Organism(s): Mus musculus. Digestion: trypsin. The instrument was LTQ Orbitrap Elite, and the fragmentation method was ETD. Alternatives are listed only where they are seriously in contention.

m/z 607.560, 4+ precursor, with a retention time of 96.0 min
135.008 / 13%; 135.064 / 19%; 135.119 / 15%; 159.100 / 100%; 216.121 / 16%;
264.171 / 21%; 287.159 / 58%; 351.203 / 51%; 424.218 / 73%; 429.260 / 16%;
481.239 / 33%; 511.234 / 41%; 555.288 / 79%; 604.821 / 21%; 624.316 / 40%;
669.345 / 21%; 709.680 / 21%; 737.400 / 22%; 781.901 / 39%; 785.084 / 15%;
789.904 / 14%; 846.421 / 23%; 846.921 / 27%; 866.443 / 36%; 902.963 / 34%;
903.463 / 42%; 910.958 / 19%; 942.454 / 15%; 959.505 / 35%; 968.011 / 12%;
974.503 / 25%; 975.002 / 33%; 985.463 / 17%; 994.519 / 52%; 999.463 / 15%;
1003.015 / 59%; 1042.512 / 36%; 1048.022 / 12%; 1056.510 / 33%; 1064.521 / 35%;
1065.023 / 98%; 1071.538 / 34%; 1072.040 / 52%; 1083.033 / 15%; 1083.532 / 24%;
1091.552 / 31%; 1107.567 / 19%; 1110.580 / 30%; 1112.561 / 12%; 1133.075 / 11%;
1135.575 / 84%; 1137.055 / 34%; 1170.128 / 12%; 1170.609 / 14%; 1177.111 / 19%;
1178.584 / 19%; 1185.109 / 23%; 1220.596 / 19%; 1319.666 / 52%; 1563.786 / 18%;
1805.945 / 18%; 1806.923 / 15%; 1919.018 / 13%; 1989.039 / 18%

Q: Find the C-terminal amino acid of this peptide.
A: Arginine (R)

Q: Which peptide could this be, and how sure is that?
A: FVSC(+57.02)LLEQPEVSVTGAGRGHAGR (confidence 0.99)

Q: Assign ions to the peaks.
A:
mz,ion
159.100,z1
216.121,z2
264.171,c2
287.159,z3
351.203,c3
424.218,z4
481.239,z5
511.234,c4
555.288,z12(2+)
604.821,z13(2+)
624.316,c5
669.345,z14(2+)
737.400,c6
781.901,z16(2+)
846.421,z17(2+)
846.921,z17(2+) isotope
866.443,c7
902.963,z18(2+)
903.463,z18(2+) isotope
959.505,z19(2+)
974.503,c18(2+)
975.002,c18(2+) isotope
1003.015,c19(2+)
1071.538,c20(2+)
1072.040,c20(2+) isotope
1083.033,z21(2+)
1083.532,z21(2+) isotope
1091.552,c9
1110.580,z12+H
1135.575,c22(2+)
1220.596,c10
1319.666,c11
1919.018,z19+H

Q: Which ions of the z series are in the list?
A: z1, z2, z3, z4, z5, z12, z13, z14, z16, z17, z18, z19 and z21.

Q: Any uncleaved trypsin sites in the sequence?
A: 1 left uncut: after R18.

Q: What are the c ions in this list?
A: c2, c3, c4, c5, c6, c7, c9, c10, c11, c18, c19, c20 and c22.

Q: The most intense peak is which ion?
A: The ion z1 gives the peak at m/z 159.100; it corresponds to the last residue (R), charge 1+.